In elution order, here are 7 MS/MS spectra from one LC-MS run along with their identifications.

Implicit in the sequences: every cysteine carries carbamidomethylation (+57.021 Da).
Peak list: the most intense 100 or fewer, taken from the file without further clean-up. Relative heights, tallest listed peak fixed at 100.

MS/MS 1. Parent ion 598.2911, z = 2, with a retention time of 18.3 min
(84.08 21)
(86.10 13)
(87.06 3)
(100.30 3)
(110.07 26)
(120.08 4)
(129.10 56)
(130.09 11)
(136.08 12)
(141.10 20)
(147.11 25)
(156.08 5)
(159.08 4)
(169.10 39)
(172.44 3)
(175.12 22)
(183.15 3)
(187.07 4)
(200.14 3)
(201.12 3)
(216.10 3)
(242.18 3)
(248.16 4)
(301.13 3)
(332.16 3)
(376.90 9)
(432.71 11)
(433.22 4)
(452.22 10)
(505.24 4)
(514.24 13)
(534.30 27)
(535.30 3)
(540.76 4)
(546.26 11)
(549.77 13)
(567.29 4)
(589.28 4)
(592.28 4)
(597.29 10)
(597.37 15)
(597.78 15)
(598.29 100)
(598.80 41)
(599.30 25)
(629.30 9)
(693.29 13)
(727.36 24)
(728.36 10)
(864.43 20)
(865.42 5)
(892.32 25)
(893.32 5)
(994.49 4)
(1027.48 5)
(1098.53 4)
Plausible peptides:
1. PAYHSSFTGTK	99%
Peak annotations:
p 2+	598.29
y1-H2O	129.10
p 2+ isotope	598.80
b2	169.10
H immonium	110.07
p 2+ 2nd isotope	599.30
y1	147.11
y7	727.36
K-NH3 immonium	84.08
y8	864.43
a2	141.10
y10 2+	549.77
y9 2+	514.24
Y immonium	136.08
y8 2+	432.71
y1-NH3	130.09
y9	1027.48
y8 2+ isotope	433.22
internal TG	159.08
p-H2O 2+	589.28
y10	1098.53
y2	248.16
y10-H2O 2+	540.76
y9-H2O 2+	505.24
F immonium	120.08
internal YH	301.13
b3	332.16

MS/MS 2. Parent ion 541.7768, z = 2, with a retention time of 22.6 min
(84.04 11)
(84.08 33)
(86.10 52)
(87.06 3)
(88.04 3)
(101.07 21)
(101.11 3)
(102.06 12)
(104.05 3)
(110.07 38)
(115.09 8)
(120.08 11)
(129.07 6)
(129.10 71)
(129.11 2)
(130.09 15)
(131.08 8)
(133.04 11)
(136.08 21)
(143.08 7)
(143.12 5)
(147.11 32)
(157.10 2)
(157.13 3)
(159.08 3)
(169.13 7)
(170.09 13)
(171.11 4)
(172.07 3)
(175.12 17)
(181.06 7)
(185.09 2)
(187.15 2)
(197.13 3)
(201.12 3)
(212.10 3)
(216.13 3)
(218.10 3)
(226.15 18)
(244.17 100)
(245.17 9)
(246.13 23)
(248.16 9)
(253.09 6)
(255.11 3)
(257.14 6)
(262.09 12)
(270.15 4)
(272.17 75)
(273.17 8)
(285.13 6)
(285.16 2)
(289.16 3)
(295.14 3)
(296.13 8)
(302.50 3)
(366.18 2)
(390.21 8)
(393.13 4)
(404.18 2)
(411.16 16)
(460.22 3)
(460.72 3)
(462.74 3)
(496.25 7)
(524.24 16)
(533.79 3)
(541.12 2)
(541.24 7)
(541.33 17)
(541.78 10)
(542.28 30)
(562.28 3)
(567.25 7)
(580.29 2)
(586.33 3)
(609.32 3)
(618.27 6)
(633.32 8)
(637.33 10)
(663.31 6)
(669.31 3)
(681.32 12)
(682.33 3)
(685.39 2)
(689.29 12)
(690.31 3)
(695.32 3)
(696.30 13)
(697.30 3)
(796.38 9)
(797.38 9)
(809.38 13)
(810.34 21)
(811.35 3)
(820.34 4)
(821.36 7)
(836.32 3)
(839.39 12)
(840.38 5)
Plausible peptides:
1. SAHDILSDPK	99%
Peak annotations:
y2	244.17
y1-H2O	129.10
L/I immonium	86.10
H immonium	110.07
K-NH3 immonium	84.08
y1	147.11
y2-H2O	226.15
b4	411.16
b5	524.24
y1-NH3	130.09
b8	839.39
b6	637.33
y2 isotope	245.17
a2	131.08
b3	296.13
b2	159.08
K immonium	101.11
y8 2+	462.74
D immonium	88.04
internal HDI	366.18

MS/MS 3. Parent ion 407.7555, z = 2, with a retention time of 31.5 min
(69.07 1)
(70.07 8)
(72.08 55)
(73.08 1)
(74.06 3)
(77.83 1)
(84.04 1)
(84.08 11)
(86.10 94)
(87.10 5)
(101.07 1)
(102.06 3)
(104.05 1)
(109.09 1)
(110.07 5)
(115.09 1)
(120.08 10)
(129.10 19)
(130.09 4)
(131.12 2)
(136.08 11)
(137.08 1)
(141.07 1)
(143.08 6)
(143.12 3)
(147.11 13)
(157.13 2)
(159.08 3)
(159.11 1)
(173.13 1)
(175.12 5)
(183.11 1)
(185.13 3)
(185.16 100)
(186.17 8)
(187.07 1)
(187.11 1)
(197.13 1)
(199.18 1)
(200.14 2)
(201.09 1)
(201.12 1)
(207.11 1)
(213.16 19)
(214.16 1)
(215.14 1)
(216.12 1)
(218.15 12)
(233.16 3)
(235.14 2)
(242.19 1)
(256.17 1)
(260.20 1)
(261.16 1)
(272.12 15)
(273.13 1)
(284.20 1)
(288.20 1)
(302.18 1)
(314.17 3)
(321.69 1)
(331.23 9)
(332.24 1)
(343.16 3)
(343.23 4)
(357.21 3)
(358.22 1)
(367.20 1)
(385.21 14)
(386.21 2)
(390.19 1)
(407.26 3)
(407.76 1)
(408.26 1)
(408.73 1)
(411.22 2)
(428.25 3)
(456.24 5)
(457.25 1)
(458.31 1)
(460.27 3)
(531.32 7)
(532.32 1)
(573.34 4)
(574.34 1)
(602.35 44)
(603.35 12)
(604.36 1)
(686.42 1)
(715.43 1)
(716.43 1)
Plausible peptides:
1. VIAAELAK	99%
Peak annotations:
a2	185.16
L/I immonium	86.10
V immonium	72.08
y6	602.35
y1-H2O	129.10
b2	213.16
internal AAE	272.12
internal IAAE	385.21
y1	147.11
y2	218.15
y6 isotope	603.35
K-NH3 immonium	84.08
y3	331.23
a2 isotope	186.17
y5	531.32
internal AA	143.08
L/I immonium isotope	87.10
y1-NH3	130.09
internal AEL	314.17
internal IA	185.13
y4	460.27
E immonium	102.06
internal IA-CO	157.13
y2-H2O	200.14
internal IAAE isotope	386.21
b2 isotope	214.16
internal AA-CO	115.09
b3	284.20
V immonium isotope	73.08
y3 isotope	332.24
E-H2O immonium	84.04
y7	715.43
internal AE	201.09
y5 isotope	532.32
y2-NH3	201.12
internal AAE isotope	273.13
y7 isotope	716.43
y6 2nd isotope	604.36
internal IAA	256.17

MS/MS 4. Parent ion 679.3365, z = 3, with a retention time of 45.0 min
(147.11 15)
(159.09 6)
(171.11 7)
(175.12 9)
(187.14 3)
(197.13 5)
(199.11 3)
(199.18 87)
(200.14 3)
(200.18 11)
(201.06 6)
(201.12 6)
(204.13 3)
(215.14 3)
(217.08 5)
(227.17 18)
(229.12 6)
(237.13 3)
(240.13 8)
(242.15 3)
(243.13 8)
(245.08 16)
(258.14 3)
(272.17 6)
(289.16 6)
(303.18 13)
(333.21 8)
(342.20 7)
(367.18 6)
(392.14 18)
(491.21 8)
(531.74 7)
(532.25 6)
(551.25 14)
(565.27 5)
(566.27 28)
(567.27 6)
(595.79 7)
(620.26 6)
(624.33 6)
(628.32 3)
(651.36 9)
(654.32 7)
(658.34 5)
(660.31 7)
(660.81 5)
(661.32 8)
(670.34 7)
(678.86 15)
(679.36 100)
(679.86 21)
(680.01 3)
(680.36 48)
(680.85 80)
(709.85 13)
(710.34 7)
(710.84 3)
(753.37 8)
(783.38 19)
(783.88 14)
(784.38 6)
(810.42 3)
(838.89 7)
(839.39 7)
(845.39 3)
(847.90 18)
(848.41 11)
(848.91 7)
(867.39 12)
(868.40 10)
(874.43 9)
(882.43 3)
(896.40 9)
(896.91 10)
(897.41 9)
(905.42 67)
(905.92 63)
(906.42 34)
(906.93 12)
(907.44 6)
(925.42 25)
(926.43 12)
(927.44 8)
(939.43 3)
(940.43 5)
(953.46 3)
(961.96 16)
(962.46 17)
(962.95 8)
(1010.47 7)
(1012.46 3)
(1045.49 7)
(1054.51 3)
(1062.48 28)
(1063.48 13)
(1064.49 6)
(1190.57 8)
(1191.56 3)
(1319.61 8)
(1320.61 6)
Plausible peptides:
1. LIDEFVEKHGDEYQSVK	99%
Peak annotations:
a2	199.18
y15 2+	905.42
y15 2+ isotope	905.92
y15 2+ 2nd isotope	906.42
y9	1062.48
y8	925.42
y13 2+	783.38
internal DEF	392.14
b2	227.17
y14 2+	847.90
y16 2+ isotope	962.46
y16 2+	961.96
internal DE	245.08
y1	147.11
y13 2+ isotope	783.88
y9 isotope	1063.48
y12 2+	709.85
y8 isotope	926.43
y15 2+ 3rd isotope	906.93
y14 2+ isotope	848.41
a2 isotope	200.18
y15-H2O 2+ isotope	896.91
y15-H2O 2+	896.40
y15-H2O 2+ 2nd isotope	897.41
internal EK-H2O	240.13
internal DEFV	491.21
y11	1319.61
y6	753.37
y10	1190.57
y3	333.21
y9 2+	531.74
y10 2+	595.79
y14-H2O 2+ isotope	839.39
y11 2+	660.31
y14-H2O 2+	838.89
b3	342.20
y14 2+ 2nd isotope	848.91
internal ID	229.12
y9 2nd isotope	1064.49
internal ID-CO	201.12
y13 2+ 2nd isotope	784.38
y5	624.33
y11 isotope	1320.61
y9 2+ isotope	532.25
internal DE-CO	217.08
y10 isotope	1191.56
internal EK	258.14

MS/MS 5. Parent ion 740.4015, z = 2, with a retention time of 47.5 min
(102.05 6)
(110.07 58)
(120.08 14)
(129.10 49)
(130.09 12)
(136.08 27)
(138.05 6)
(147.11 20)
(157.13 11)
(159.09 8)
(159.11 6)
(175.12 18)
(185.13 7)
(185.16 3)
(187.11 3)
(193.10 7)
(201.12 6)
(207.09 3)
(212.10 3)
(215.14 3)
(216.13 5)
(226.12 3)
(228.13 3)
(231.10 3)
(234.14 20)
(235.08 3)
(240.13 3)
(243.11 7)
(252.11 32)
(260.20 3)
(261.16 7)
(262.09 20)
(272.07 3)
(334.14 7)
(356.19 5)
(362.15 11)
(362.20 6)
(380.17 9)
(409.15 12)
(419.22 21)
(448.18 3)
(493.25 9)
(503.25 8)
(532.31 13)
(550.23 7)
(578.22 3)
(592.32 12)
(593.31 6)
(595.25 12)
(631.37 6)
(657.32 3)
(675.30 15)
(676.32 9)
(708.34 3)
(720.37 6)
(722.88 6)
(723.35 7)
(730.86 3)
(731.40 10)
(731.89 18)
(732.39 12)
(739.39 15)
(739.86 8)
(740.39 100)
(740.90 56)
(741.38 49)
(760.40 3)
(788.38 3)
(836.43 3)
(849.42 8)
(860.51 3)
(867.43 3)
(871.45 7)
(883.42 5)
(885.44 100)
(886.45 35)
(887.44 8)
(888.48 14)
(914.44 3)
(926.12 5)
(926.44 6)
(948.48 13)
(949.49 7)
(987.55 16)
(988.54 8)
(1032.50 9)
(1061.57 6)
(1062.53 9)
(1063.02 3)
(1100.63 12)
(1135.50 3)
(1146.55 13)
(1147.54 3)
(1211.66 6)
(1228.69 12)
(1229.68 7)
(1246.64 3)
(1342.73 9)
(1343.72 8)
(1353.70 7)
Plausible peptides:
1. HNQLVQEVLGQSK	99%
Peak annotations:
H immonium	110.07
y1-H2O	129.10
b2	252.11
y4	419.22
y1	147.11
y2	234.14
p-NH3 2+	731.89
y9	987.55
y8	888.48
y5	532.31
b8	948.48
p-NH3 2+ isotope	732.39
y11	1228.69
y1-NH3	130.09
y10	1100.63
b5	592.32
b3-H2O	362.15
p-H2O 2+	731.40
y12	1342.73
b4	493.25
b3	380.17
b7	849.42
y12 isotope	1343.72
b8 isotope	949.49
y8-NH3	871.45
internal NQ	243.11
y11-NH3	1211.66
y6	631.37
b9	1061.57
b6	720.37
E immonium	102.05
y3	362.20
internal NQL	356.19
y2-H2O	216.13
b11	1246.64
b2-NH3	235.08
internal VQ	228.13

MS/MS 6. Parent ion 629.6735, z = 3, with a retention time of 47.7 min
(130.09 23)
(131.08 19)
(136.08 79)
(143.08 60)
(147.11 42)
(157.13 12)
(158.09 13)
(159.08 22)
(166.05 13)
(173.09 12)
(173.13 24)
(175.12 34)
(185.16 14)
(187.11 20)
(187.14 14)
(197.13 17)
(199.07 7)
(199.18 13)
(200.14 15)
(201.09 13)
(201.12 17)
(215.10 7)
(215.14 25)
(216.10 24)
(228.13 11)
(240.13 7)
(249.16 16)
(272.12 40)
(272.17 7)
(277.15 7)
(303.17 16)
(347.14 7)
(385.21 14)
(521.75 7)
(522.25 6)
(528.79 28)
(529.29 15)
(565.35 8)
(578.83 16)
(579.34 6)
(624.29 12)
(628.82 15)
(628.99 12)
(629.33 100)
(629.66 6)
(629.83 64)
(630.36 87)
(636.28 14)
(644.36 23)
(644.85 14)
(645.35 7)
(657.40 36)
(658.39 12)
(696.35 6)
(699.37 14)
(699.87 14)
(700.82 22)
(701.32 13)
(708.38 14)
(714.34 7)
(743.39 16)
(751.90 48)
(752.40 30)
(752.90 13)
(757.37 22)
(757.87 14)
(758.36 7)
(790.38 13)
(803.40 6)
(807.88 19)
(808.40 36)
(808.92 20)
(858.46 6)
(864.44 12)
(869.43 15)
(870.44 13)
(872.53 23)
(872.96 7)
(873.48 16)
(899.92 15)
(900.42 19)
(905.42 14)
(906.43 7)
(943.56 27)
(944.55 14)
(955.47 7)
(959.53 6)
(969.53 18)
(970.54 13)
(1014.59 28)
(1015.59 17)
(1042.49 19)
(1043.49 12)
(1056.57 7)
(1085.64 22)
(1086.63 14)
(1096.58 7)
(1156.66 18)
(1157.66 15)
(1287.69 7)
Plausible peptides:
1. AAELSQMAAAASKPQATLK	99%
Peak annotations:
b2	143.08
y15 2+	751.90
y1	147.11
b3	272.12
y6	657.40
y15 2+ isotope	752.40
y10	1014.59
y9	943.56
y8	872.53
y13 2+	644.36
y1-NH3	130.09
y11	1085.64
y12	1156.66
y10 isotope	1015.59
y12 2+	578.83
y15-NH3 2+	743.39
y12 isotope	1157.66
y14-NH3 2+	699.87
y14-H2O 2+	699.37
b4	385.21
y14 2+	708.38
y15 2+ 2nd isotope	752.90
y17-NH3 2+	864.44
y17 2+	872.96
internal SQM	347.14
y13	1287.69
y12 2+ isotope	579.34

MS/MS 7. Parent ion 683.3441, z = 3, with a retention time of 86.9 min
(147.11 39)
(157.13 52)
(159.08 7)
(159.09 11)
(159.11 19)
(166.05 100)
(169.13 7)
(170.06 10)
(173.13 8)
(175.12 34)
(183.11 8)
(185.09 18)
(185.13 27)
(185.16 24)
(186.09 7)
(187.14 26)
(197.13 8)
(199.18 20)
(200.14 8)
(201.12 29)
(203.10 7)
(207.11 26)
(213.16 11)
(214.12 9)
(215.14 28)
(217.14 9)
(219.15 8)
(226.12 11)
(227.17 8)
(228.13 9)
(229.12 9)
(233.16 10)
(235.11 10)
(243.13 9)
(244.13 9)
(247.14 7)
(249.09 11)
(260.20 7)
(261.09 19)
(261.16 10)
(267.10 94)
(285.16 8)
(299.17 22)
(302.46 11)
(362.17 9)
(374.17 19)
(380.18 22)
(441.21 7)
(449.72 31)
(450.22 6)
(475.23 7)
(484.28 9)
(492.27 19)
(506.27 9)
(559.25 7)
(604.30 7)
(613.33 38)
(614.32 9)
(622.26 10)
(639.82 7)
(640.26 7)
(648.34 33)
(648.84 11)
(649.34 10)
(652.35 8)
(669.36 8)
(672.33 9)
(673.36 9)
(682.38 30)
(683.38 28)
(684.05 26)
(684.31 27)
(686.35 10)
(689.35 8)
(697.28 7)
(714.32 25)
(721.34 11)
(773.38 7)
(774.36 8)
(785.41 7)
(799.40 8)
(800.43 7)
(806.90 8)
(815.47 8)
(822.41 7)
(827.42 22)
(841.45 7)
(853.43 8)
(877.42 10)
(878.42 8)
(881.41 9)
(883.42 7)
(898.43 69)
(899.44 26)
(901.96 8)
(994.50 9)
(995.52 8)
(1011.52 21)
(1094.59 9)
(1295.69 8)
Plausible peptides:
1. ALKNNQNDIVNAIMELTM(+15.99)	99%
Peak annotations:
y1	166.05
y2	267.10
b8	898.43
a2	157.13
b12 2+	648.34
b8 2+	449.72
b2	185.13
b8 isotope	899.44
internal NAI	299.17
y3	380.18
b9	1011.52
internal IME	374.17
y2-H2O	249.09
y5-H2O	622.26
b8-NH3	881.41
b9 2+	506.27
y3-H2O	362.17
b9-NH3	994.50
internal VNA	285.16
b6	669.36
y6-CH4SO	689.35
b6-NH3	652.35
b11-NH3 2+	604.30
b8-NH3 2+	441.21
b12-NH3 2+	639.82
y2-CH4SO	203.10
b8 2+ isotope	450.22

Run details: This one is from Nasonia vitripennis. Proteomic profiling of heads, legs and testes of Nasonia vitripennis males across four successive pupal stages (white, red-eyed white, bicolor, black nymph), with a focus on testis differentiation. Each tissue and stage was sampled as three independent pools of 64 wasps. Proteins were digested with trypsin. Instrument: Q Exactive HF.